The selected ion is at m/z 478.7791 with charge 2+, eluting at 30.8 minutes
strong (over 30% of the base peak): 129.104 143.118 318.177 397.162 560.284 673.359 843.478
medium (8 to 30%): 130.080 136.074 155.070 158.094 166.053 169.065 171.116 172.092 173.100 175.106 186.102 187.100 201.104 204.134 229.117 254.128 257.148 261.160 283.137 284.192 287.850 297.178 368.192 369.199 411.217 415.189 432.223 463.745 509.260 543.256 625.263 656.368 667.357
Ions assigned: 204.134 -> y2 +GK, 261.160 -> y3 +G, 318.177 -> y4 +G, 432.223 -> y5 +N, 560.284 -> y7 +GA, 673.359 -> y8 +I, 843.478 -> y10 +GI, 171.116 -> b2 +IG, 284.192 -> b3 +I, 129.104 -> y1-H2O, 415.189 -> y5-NH3, 543.256 -> y7-NH3, 143.118 -> a2
Sequence: IGIIGANGGGK
ID confidence: firm
PTMs: none
Calculated monoisotopic mass: 955.5451 Da
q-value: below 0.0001
Source protein: ABC-type transporter, ATPase component (Cgl1959, Q8NP62)
Location: 34-44
Organism: Corynebacterium glutamicum
Measured neutral mass: 955.544 Da
Order not fixed by the main ion series: G5-A6, G10-K11

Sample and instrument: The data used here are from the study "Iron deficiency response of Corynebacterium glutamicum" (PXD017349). Sample species: Corynebacterium glutamicum ATCC 13032. Conditions of this sample: strain: ATCC 13032; genotype: wild type; material: cells; medium: glucose minimal medium; time: late exponential phase; treatment: regular iron; dose: 36 µM iron. Enzyme: trypsin. Acquisition instrument: TripleTOF 6600.